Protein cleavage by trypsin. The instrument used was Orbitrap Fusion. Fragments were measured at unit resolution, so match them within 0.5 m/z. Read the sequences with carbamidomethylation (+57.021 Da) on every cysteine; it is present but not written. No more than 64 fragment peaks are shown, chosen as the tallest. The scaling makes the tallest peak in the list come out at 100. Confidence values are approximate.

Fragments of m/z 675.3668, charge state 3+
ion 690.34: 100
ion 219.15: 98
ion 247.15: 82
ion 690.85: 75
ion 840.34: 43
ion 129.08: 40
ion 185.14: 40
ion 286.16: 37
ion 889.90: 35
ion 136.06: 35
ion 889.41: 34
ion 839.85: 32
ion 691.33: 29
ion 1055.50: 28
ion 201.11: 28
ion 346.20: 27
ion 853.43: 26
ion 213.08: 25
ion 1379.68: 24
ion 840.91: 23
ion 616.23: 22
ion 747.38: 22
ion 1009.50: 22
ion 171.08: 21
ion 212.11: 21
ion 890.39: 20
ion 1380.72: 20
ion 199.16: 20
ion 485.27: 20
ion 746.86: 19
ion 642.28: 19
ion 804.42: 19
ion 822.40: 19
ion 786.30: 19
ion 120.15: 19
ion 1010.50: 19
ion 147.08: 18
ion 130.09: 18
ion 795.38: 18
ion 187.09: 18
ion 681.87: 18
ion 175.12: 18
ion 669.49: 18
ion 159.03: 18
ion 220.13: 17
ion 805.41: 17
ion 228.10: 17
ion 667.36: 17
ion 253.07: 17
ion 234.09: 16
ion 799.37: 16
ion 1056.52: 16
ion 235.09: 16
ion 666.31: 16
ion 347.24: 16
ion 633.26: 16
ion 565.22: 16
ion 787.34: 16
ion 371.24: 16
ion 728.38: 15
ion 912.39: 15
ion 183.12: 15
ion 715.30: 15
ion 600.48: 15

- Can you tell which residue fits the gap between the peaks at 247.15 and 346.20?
  Observed difference: 99.05. Matching residue: valine (V). Residue mass: 99.07.

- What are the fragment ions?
  147.08,y1 +K
234.09,y2 +S
853.43,y8
1055.50,y10 +SD
1379.68,y13 +PNL
690.34,y13^2+
747.38,y14^2+ +L
804.42,y15^2+ +D
840.34,y16^2+ +A
889.90,y17^2+ +V
247.15,b2 +VF
346.20,b3 +V
129.08,y1-18
795.38,y15-18^2+
219.15,a2
642.28,y12^2+ or y18^3+
669.49,p-18^3+
120.15,immonium F
1380.72,y13 iso1

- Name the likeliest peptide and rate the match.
  VFVADLPNLSDGQLAHISK - 0.99

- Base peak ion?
  The annotation at m/z 690.34 is y13^2+, which stands for the last 13 residues (PNLSDGQLAHISK), charge 2+.

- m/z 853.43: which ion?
  The ion at m/z 853.43 is y8, corresponding to the last 8 residues (GQLAHISK), charge 1+.

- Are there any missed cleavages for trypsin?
  It has none.